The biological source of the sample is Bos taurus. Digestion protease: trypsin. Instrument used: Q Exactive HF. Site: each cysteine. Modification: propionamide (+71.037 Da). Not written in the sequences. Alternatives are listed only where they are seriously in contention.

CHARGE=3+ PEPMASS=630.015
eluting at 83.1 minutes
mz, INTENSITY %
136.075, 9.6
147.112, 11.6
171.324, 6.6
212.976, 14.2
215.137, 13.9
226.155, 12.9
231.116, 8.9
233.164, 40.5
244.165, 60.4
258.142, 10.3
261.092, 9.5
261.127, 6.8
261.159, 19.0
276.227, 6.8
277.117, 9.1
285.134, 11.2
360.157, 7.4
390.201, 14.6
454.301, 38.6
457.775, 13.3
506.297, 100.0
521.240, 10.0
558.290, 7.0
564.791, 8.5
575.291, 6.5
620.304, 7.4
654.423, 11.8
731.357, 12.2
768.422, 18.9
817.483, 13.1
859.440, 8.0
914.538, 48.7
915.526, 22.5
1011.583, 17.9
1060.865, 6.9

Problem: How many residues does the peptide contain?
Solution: The peptide has 17 residues.

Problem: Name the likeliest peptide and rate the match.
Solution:
#1 LFEMVLGSPPYTVPLPK (confident)

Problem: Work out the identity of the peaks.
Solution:
147.112	y1 +K
244.165	y2 +P
454.301	y4 +PL
654.423	y6 +TV
817.483	y7 +Y
914.538	y8 +P
457.775	y8^2+
1011.583	y9 +P
506.297	y9^2+
261.159	b2 +LF
390.201	b3 +E
521.240	b4 +M
620.304	b5 +V
226.155	y2-H2O
859.440	b8-H2O
233.164	a2
231.116	internal-MV
258.142	internal-LGS
261.092	internal-EM
277.117	internal-FE
360.157	internal-EMV
558.290	internal-PPYTV
136.075	imm Y